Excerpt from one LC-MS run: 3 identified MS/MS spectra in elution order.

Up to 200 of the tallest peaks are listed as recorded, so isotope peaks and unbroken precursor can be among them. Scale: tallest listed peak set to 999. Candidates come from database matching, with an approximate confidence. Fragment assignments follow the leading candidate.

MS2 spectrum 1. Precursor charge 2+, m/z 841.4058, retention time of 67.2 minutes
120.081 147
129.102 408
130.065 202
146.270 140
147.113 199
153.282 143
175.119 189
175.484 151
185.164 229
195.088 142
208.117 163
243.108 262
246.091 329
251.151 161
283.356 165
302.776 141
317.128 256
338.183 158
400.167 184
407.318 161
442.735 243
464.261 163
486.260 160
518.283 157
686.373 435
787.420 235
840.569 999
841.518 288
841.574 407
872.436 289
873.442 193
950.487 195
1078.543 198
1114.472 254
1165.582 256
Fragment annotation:
y1 147.113
y4 518.283
y6 686.373
y7 787.420
y8 950.487
y9 1078.543
y10 1165.582
b2 246.091
b3 317.128
y1-H2O 129.102
b4-H2O 400.167
Call: MNATVSQYTPALEEK
Chance of being right: 99%
Mass error: -3.5 ppm
Intensity explained: 34%
Bond coverage: 9 of 14
Protein's organism: Dicentrarchus labrax

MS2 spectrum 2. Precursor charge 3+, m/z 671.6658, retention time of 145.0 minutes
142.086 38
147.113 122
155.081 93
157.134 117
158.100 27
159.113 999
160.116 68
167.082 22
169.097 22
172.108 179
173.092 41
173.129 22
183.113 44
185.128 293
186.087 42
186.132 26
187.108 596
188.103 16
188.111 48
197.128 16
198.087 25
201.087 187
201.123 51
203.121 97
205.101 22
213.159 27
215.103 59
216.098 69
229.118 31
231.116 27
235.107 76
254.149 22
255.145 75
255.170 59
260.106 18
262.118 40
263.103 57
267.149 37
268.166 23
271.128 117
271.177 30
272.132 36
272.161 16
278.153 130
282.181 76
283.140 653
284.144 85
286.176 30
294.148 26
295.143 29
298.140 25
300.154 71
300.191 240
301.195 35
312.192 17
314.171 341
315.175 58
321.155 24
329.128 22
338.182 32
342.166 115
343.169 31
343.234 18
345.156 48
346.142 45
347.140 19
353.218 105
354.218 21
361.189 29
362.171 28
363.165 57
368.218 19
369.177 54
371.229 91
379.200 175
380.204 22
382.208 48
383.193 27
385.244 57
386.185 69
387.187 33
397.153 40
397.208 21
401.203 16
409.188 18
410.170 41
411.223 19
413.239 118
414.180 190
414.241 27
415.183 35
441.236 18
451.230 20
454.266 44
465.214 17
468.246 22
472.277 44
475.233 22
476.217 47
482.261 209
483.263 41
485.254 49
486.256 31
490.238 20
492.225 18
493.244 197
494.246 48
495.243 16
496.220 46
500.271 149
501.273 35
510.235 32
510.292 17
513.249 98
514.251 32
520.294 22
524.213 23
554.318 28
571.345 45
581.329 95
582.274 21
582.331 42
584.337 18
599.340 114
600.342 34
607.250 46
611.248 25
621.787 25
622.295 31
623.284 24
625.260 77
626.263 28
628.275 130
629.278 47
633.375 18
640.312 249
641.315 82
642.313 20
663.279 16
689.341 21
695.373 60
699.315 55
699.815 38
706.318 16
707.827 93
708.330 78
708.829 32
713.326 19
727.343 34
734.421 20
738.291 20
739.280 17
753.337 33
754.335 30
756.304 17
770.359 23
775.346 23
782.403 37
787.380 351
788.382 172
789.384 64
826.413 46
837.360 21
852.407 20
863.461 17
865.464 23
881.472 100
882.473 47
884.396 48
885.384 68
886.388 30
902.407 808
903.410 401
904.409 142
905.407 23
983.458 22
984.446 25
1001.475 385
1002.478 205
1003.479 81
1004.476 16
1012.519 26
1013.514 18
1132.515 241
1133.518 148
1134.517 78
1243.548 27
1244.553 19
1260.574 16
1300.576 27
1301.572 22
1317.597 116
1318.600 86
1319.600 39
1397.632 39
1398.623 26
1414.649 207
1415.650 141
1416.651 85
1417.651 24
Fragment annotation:
y1 147.113
y2 278.153
y3 379.200
y4 493.244
y5 640.312
y6 787.380
y7 902.407
y8 1001.475
y9 1132.515
y10 1260.574
y11 1317.597
y12 1414.649
y12 2+ 707.827
b2 187.108
b3 300.191
b4 371.229
b5 500.271
b6 599.340
b9 881.472
b10 1012.519
y3-H2O 361.189
y3-NH3 362.171
y4-H2O 475.233
y4-NH3 476.217
y5-NH3 623.284
y6-NH3 770.359
y7-H2O 884.396
y7-NH3 885.384
y8-H2O 983.458
y8-NH3 984.446
y10-NH3 1243.548
y10-H2O 2+ 621.787
y11-NH3 1300.576
y12-NH3 1397.632
y12-NH3 2+ 699.315
b2-H2O 169.097
b3-H2O 282.181
b4-H2O 353.218
b5-H2O 482.261
b6-H2O 581.329
b9-H2O 863.461
a2 159.113
a4 343.234
a5 472.277
a6 571.345
int PG 155.081
int LA-CO 157.134
int AE-CO 173.092
int LA 185.128
int GQ 186.087
int NT-CO 188.103
int VP 197.128
int NT-H2O 198.087
int AE 201.087
int EV-CO 201.123
int MV-CO 203.121
int VL 213.159
int VD 215.103
int NT 216.098
int EV 229.118
int MV 231.116
int DF-CO 235.107
int VPG 254.149
int QM 260.106
int FN 262.118
int DF 263.103
int FF-CO 267.149
int PGQ 283.140
int FF 295.143
int AEV 300.154
int LAE 314.171
int NTM-H2O 329.128
int FNT-H2O 345.156
int MVD 346.142
int NTM 347.140
int FNT 363.165
int VPGQ 382.208
int EVPG 383.193
int AEVP 397.208
int FFN 409.188
int DFF 410.170
int VLAE 413.239
int PGQM 414.180
int FFNT 510.235
int PGQMV 513.249
int DFFN 524.213
int PGQMVD 628.275
a2 M+1 160.116
int LA M+1 186.132
b2 M+1 188.111
int PGQ M+1 284.144
b3 M+1 301.195
int LAE M+1 315.175
b4-H2O M+1 354.218
y3 M+1 380.204
int VLAE M+1 414.241
int PGQM M+1 415.183
b5-H2O M+1 483.263
y4 M+1 494.246
b5 M+1 501.273
int PGQMV M+1 514.251
b6-H2O M+1 582.331
b6 M+1 600.342
int PGQMVD M+1 629.278
y5 M+1 641.315
y5 M+2 642.313
y12-NH3 2+ M+1 699.815
y12 2+ M+1 708.330
y12 2+ M+2 708.829
y6 M+1 788.382
y6 M+2 789.384
b9 M+1 882.473
y7-NH3 M+1 886.388
y7 M+1 903.410
y7 M+2 904.409
y7 M+3 905.407
y8 M+1 1002.478
y8 M+2 1003.479
y8 M+3 1004.476
b10 M+1 1013.514
y9 M+1 1133.518
y9 M+2 1134.517
y10-NH3 M+1 1244.553
y11-NH3 M+1 1301.572
y11 M+1 1318.600
y11 M+2 1319.600
y12 M+1 1415.650
y12 M+2 1416.651
y12 M+3 1417.651
Call: SVLAEVPGQMVDFFNTMK
Chance of being right: 99%
Mass error: +0.4 ppm
Intensity explained: 84%
Bond coverage: 16 of 17

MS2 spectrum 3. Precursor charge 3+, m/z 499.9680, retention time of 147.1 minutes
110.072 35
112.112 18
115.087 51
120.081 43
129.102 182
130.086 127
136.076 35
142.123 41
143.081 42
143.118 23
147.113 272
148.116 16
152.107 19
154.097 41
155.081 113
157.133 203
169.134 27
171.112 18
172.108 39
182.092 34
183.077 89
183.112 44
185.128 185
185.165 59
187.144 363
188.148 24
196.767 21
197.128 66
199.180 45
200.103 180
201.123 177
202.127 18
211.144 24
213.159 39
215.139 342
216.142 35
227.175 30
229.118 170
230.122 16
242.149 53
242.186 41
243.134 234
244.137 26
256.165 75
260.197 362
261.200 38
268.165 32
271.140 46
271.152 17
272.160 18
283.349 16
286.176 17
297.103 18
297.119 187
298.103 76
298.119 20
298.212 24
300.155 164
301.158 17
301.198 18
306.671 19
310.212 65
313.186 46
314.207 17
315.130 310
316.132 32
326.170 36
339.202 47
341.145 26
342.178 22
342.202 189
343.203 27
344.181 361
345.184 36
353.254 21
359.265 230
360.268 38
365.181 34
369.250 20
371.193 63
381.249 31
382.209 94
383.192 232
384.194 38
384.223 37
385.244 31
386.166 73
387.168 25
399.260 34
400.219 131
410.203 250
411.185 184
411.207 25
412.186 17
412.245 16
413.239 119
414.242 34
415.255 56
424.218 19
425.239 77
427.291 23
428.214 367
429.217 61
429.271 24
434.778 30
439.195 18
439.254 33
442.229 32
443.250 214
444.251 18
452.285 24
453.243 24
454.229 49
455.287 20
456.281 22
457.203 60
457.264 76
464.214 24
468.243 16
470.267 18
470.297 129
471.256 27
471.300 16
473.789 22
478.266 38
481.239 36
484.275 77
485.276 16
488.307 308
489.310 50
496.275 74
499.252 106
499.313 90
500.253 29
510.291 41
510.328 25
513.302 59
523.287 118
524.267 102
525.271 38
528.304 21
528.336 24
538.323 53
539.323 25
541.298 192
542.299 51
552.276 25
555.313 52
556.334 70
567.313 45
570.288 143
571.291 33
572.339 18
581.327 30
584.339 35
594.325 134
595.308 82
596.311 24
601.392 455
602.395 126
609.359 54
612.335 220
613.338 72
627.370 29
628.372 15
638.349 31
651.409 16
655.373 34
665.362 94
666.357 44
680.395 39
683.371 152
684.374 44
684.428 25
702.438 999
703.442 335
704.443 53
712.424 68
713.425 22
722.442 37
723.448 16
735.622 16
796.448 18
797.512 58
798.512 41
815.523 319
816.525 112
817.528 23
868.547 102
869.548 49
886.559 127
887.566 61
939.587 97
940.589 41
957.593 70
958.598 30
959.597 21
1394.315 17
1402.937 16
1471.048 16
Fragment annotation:
y1 147.113
y2 260.197
y3 359.265
y4 488.307
y5 601.392
y5 2+ 301.198
y6 702.438
y7 815.523
y8 886.559
y9 957.593
b2 200.103
b3 315.130
b4 428.214
b5 541.298
b6 612.335
b7 683.371
b8 796.448
y1-H2O 129.102
y1-NH3 130.086
y2-H2O 242.186
y4-H2O 470.297
y6-H2O 684.428
y7-H2O 797.512
y7-H2O 2+ 399.260
y8-H2O 868.547
y8-H2O 2+ 434.778
y9-H2O 939.587
b2-H2O 182.092
b2-NH3 183.077
b3-H2O 297.119
b3-NH3 298.103
b4-H2O 410.203
b4-NH3 411.185
b5-H2O 523.287
b5-NH3 524.267
b6-H2O 594.325
b6-NH3 595.308
b7-H2O 665.362
a2 172.108
a4 400.219
a5 513.302
a6 584.339
a7 655.373
int AA-CO 115.087
int AA 143.081
int IA-CO 157.133
int IA 185.128
int VL-CO 185.165
int LT-CO 187.144
int LT-H2O 197.128
int II-CO 199.180
int DI-CO 201.123
int VL 213.159
int LT 215.139
int II 227.175
int DI 229.118
int LE 243.134
int IAA 256.165
int ALT-H2O 268.165
int ALT 286.176
int IIA 298.212
int ADI 300.155
int TLE-H2O 326.170
int DII 342.202
int TLE 344.181
int IIAA 369.250
int ADII 413.239
int TLEV 443.250
int LEVL 455.287
int LTLE 457.264
y1 M+1 148.116
int LT-CO M+1 188.148
int DI-CO M+1 202.127
int LT M+1 216.142
int DI M+1 230.122
int LE M+1 244.137
y2 M+1 261.200
b3-H2O M+1 298.119
int ADI M+1 301.158
b3 M+1 316.132
int DII M+1 343.203
int TLE M+1 345.184
y3 M+1 360.268
b4-H2O M+1 411.207
b4-NH3 M+1 412.186
int ADII M+1 414.242
b4 M+1 429.217
int TLEV M+1 444.251
y4-H2O M+1 471.300
y4 M+1 489.310
b5-NH3 M+1 525.271
b5 M+1 542.299
b6-NH3 M+1 596.311
y5 M+1 602.395
b6 M+1 613.338
b7 M+1 684.374
y6 M+1 703.442
y6 M+2 704.443
y7-H2O M+1 798.512
y7 M+1 816.525
y7 M+2 817.528
y8-H2O M+1 869.548
y8 M+1 887.566
y9-H2O M+1 940.589
y9 M+1 958.598
y9 M+2 959.597
Call: QADIIAALTLEVLK
Chance of being right: 99%
Mass error: +0.5 ppm
Intensity explained: 77%
Bond coverage: 12 of 13
Protein's organism: Dicentrarchus labrax

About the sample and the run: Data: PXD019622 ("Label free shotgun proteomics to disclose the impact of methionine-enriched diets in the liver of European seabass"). Source organism: Dicentrarchus labrax. The enzyme used for digestion was trypsin. Acquisition was done on Q Exactive.